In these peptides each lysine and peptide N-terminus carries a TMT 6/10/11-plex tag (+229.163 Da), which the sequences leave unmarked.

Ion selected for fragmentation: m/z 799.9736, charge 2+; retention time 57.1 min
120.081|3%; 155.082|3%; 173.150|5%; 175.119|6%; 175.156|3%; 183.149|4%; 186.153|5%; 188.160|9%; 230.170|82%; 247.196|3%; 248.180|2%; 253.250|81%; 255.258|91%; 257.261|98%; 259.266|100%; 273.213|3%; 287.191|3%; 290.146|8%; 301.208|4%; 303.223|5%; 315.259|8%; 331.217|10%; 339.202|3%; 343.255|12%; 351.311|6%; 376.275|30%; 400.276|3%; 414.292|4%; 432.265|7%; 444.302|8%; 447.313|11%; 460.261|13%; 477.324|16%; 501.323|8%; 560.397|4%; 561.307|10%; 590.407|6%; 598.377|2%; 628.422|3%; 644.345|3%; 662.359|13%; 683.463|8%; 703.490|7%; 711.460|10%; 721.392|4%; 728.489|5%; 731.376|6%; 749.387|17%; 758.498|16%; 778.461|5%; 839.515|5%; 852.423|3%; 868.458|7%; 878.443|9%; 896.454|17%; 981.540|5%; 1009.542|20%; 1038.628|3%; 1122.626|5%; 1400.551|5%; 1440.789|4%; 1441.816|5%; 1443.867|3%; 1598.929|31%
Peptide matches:
1) TETTSFLITK: 0.99
Modified residues: only the fixed ones; Calculated mass: 1597.9333 Da; Mass error: -0.4 ppm; Bond coverage: 9 of 9; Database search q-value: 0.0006; Neutral mass: 1597.933 Da; Cleavage: one end was not made by the enzyme
Ion assignments: 376.275 = y1 +K, 477.324 = y2 +T, 590.407 = y3 +I, 703.490 = y4 +L, 1038.628 = y7 +TSF, 331.217 = b1 +T, 460.261 = b2 +E, 561.307 = b3 +T, 662.359 = b4 +T, 749.387 = b5 +S, 896.454 = b6 +F, 1009.542 = b7 +L, 1122.626 = b8 +I, 644.345 = b4-H2O, 731.376 = b5-H2O, 878.443 = b6-H2O, 303.223 = a1, 432.265 = a2, 721.392 = a5, 868.458 = a6, 981.540 = a7, 1598.929 = precursor, 120.081 = F immonium, 230.170 = cleaved tag

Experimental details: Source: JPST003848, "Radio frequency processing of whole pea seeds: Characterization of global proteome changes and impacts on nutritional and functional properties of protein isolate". Sample origin: Lathyrus oleraceus subsp. oleraceus. Experimental condition: material: seed protein isolate. Cleaved with trypsin. MS instrument: Q Exactive.